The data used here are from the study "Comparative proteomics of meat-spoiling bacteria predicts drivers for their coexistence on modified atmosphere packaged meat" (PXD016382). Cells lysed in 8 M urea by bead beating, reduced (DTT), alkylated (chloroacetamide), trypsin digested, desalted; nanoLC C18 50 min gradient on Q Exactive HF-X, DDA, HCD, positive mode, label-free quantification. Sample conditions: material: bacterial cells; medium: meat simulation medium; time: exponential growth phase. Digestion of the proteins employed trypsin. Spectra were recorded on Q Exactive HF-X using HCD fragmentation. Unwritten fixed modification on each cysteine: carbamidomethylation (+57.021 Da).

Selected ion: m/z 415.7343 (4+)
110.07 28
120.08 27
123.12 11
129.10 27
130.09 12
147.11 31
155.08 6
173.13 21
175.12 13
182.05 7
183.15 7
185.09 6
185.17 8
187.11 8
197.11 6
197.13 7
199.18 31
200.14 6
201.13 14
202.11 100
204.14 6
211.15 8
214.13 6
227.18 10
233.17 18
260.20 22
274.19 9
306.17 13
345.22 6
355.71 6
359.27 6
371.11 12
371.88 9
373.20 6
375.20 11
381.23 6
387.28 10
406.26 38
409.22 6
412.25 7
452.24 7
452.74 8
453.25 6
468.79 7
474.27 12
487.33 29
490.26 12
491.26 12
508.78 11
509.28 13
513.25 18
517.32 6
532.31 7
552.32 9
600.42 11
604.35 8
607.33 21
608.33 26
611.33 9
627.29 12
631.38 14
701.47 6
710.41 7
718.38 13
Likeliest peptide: GRPSDNPLIVHVAER
How sure: 0.99
Chemical formula: C71H118N24O22 | Mass error: +13.7 ppm | Bonds covered: 10 of 14 | Residues whose order the peaks leave open: G1-R2, P3-D5, A13-E14
Assigned peaks: 175.12 = y1; 375.20 = y3; 474.27 = y4; 611.33 = y5; 306.17 = y5++; 710.41 = y6; 355.71 = y6++; 412.25 = y7++; 468.79 = y8++; 517.32 = y9++; 345.22 = y9+++; 214.13 = b2; 513.25 = b5; 627.29 = b6; 197.11 = b2-NH3; 110.07 = immonium H